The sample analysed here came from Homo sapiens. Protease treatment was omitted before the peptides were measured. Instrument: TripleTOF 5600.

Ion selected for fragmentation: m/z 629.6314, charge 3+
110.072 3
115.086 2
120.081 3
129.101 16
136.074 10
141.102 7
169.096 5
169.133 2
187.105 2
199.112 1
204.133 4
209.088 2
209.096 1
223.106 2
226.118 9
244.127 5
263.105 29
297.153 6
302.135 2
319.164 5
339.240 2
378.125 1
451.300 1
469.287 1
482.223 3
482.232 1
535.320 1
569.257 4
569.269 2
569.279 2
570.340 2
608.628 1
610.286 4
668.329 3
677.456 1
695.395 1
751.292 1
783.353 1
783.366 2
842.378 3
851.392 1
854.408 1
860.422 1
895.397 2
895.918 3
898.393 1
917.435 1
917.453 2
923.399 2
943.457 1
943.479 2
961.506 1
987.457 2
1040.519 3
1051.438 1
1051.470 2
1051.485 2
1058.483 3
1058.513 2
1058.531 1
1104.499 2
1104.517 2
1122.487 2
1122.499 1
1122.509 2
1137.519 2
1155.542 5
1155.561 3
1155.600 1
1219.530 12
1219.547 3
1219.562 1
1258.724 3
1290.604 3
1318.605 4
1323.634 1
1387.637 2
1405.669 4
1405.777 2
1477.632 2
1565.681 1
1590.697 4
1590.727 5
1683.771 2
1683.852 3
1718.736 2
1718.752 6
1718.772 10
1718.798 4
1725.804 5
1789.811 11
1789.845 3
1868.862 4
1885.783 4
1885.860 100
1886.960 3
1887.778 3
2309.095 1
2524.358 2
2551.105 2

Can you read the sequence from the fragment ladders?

The 3+ precursor ion, m/z 629.6314, has neutral mass 1885.872 Da.

Series: y; read from: C-terminus; start: water plus a proton (19.018):
y2 204.133: +185.115 = a gap consistent with G + K
y3 319.164: +115.031 = D
y4 482.223: +163.059 = Y
y5 569.257: +87.034 = S
y6 668.329: +99.072 = V
y7 783.353: +115.024 = D
y8 898.393: +115.040 = D
y 1477.632: +579.239 = an unresolved gap
y 1590.697: +113.065 = L/I
y 1718.772: +128.075 = Q
y 1789.811: +71.039 = A
From: last y ion; to: whole peptide (MH+); difference: 97.07 = P

The b ions, taken from the N-terminus, build up from a proton (1.007):
b2 169.096: +168.089 = a gap consistent with A + P
b3 297.153: +128.057 = Q
b 695.395: +398.242 = an unresolved gap
b 1104.517: +409.122 = an unresolved gap
b 1219.547: +115.030 = D
b 1318.605: +99.058 = V

The complement of y 1477.632 lies 285.14 from b 695.395: a gap consistent with E + R, or V + W
The complement of y 898.393 lies 294.10 from b 695.395: a gap consistent with F + M(+15.99), or M + Y

From these steps alone: PAQL<gap 285.14><gap 294.10>DDVSYD<gap 185.115>. Mass does not tell L from I, so L stands for either.

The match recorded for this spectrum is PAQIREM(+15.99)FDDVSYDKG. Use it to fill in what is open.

RE weighs 285.144, for the gap of 285.14.
M(+15.99)F weighs 294.104, for the gap of 294.10.
KG weighs 185.116, for the gap of 185.115.
The whole peptide comes to 1885.852 Da, against 1885.872 measured.

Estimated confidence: firm
Ions assigned: 120.081 immonium F, 136.074 immonium Y, 141.102 a2+, 169.096 b2+, 187.105 y2-NH3+, 204.133 y2+, 297.153 b3+, 302.135 y3-NH3+, 319.164 y3+, 378.125 int. FDD, 469.287 int. AQIR, 482.223 y4+, 569.257 y5+, 610.286 b10++, 668.329 y6+, 695.395 b6+, 783.353 y7+, 842.378 b14++, 851.392 y14-NH3++, 895.397 y15++, 898.393 y8+, 1040.519 b9-CH4SO+, 1104.517 b9+, 1155.542 b10-CH4SO+, 1219.547 b10+, 1290.604 a11+, 1318.605 b11+, 1387.637 b12-H2O+, 1405.669 b12+, 1477.632 y12+, 1590.697 y13+, 1683.771 b14+, 1718.772 y14+, 1725.804 y15-CH4SO+, 1789.811 y15+